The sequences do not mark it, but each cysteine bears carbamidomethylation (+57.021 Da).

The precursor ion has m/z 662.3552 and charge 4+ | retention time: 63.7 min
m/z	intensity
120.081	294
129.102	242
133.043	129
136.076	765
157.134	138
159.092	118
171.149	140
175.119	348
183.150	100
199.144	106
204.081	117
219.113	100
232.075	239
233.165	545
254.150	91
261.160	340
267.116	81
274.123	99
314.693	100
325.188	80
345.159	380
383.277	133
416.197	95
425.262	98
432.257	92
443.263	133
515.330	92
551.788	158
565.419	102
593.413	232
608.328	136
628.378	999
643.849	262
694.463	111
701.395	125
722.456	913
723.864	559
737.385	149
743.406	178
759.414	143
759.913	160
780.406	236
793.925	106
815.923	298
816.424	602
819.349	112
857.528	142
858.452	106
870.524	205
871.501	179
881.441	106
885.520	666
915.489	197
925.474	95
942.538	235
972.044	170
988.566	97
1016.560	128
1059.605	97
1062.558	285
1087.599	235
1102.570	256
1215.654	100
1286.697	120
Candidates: {"LRLPLEYMAICALCAKDPVKER": 0.99}
Mods: only the fixed ones
Mass error: +2.3 ppm
Bonds covered: 16 of 21
Source protein: Sister chromatid cohesion protein PDS5 homolog B (PDS5B, Q9NTI5)
Protein positions: 933-954
Taxon: Homo sapiens
Residues whose order the peaks leave open: L1-L3, P4-L5, P18-V19, K20-E21
Peak labels: 133.04 is immonium C(cam), 136.08 is immonium Y, 175.12 is y1, 204.08 is internal CA-CO, 232.08 is internal CA, 274.12 is internal IC, 314.69 is y5^2, 345.16 is internal AIC, 383.28 is b3, 416.20 is internal AICA, 432.26 is y3, 443.26 is b7^2, 551.79 is y9^2, 565.42 is a5, 593.41 is b5, 608.33 is y10^2, 628.38 is y5, 643.85 is y11^2, 694.46 is a6, 722.46 is b6, 723.86 is y12^2, 743.41 is y6, 780.41 is y13^2, 815.92 is y14^2, 857.53 is a7, 871.50 is y7, 881.44 is y15^2, 885.52 is b7, 942.54 is y8, 988.57 is a8, 1016.56 is b8, 1059.61 is a9, 1087.60 is b9, 1102.57 is y9, 1215.65 is y10, 1286.70 is y11

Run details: Biological source: Homo sapiens. Sample conditions: clinical group: histologically normal; time: fetal; material: ovary; extract: basic reversed-phase peptide fractionation; method: basic reversed-phase fractionation, LTQ Orbitrap Elite; fraction: 03. The digest was prepared with trypsin. The experiment used HCD for fragmentation.